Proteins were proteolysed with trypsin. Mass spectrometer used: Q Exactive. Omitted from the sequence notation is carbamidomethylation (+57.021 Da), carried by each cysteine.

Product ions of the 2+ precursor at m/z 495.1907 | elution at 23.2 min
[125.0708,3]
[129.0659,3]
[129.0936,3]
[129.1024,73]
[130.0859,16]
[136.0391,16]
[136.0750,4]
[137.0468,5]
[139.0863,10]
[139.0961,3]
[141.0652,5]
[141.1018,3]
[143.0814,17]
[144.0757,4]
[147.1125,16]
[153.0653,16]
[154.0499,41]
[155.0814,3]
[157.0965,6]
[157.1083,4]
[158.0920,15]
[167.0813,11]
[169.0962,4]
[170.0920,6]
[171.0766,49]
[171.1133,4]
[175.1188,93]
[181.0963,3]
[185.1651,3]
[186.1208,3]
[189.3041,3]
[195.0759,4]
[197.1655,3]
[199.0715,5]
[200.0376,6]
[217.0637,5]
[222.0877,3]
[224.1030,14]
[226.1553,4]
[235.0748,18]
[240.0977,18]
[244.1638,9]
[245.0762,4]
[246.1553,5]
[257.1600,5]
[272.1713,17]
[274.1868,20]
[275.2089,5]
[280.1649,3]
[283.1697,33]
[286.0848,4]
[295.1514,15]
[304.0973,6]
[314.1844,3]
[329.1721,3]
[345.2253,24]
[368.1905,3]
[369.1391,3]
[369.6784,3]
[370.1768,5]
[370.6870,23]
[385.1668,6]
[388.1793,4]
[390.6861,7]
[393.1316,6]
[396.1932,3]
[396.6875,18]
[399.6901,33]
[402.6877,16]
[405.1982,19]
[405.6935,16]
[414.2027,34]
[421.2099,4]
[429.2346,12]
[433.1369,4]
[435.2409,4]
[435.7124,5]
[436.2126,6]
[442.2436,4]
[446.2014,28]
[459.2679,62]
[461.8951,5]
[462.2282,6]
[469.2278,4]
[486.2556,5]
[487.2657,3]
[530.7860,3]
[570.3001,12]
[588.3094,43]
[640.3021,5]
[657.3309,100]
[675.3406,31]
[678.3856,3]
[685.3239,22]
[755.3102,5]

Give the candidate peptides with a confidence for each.
SM[Oxidation]S[Phospho]ENAVR
ID confidence: high
Other candidates: none

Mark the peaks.
y1 175.1188
y2 274.1868
y3 345.2253
y4 459.2679
y5 588.3094
y6 755.3102
b2 235.0748
y1-H2O 157.1083
y1-NH3 158.0920
y2-NH3 257.1600
y4-NH3 442.2436
y5-H2O 570.3001
y6-H3PO4 657.3309
y6-H3PO4^2+ 329.1721
y7-H3PO4^2+ 402.6877
b2-CH4SO 171.0766
b2-H2O 217.0637
b3-H3PO4 304.0973
b4-H3PO4 433.1369
p-H3PO4^2+ 446.2014